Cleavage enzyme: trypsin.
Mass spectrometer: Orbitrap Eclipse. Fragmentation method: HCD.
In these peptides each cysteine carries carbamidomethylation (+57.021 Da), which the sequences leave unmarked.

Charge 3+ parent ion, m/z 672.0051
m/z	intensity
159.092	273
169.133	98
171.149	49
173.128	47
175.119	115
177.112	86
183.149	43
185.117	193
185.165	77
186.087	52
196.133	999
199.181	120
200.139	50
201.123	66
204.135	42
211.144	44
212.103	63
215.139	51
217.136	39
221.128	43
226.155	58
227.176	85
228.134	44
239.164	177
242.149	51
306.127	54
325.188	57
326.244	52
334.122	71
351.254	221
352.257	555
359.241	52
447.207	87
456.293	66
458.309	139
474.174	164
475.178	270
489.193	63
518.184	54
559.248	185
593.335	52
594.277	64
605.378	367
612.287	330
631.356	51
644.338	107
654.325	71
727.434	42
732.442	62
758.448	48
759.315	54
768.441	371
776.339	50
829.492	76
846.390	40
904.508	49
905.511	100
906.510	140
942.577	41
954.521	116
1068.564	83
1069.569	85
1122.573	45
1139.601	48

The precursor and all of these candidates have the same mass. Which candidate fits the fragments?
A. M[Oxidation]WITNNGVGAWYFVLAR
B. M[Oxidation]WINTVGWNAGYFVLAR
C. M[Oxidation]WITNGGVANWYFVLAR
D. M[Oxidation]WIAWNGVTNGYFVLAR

M[Oxidation]WITNGGVANWYFVLAR, listed as C. Per candidate, the matched b and y ions number 9 for A, 7 for B, 11 for C and 8 for D.

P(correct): 98%
Fragment ions: 175.119 y1 +R, 359.241 y3 +LA, 458.309 y4 +V, 605.378 y5 +F, 768.441 y6 +Y, 954.521 y7 +W, 1068.564 y8 +N, 1139.601 y9 +A, 334.122 b2 +M[Oxidation]W, 447.207 b3 +I, 776.339 b7, 1122.573 y9-NH3, 759.315 b7-NH3, 306.127 a2, 228.134 int GVA, 159.092 imm W, 1069.569 y8 isotope